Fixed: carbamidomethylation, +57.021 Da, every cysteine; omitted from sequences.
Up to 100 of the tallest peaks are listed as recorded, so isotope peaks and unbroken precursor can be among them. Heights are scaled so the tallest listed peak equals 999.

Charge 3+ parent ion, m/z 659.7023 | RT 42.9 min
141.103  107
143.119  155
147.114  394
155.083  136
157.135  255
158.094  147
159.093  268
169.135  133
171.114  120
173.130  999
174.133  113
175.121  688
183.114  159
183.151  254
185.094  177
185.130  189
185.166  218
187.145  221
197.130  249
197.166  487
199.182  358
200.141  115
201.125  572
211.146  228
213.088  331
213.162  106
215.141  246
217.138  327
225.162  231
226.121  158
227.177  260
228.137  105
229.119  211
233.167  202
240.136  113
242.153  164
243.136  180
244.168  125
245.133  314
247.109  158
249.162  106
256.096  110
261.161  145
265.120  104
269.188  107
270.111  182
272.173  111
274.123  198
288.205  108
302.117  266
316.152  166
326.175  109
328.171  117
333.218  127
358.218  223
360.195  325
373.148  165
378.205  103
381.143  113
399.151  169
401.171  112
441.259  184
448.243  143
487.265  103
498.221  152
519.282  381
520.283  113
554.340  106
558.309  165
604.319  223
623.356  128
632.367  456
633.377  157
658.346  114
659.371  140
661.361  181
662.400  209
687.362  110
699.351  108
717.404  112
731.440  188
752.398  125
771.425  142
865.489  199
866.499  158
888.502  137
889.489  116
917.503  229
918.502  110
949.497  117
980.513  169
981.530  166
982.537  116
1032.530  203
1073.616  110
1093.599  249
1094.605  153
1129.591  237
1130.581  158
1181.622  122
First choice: MLIYTILPDGEVIADSVK - very high, 99%
Mods: none
Monoisotopic mass: 1976.0540 Da
Cleavages seen: 11 of 17
Residues the ladder does not order: M1-L2, Y4-L7, G10-E11, S16-V17
What each peak is: 147.114: y1, 333.218: y3, 448.243: y4, 519.282: y5, 632.367: y6, 731.440: y7, 917.503: y9, 1032.530: y10, 1129.591: y11, 245.133: b2, 358.218: b3, 604.319: b5-H2O, 717.404: b6-H2O, 217.138: a2, 520.283: y5 isotope, 918.502: y9 isotope

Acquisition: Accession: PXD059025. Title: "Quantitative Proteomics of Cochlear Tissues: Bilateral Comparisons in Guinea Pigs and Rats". The study covers Rattus norvegicus and Cavia porcellus. Sample conditions: run type: fraction series; material: cochlea (whole tissue); health: healthy; extract: SDS-PAGE in-gel trypsin digest; fraction: gel slice 2. Cleaved with trypsin. Spectra were acquired by HCD fragmentation; the instrument was Q Exactive.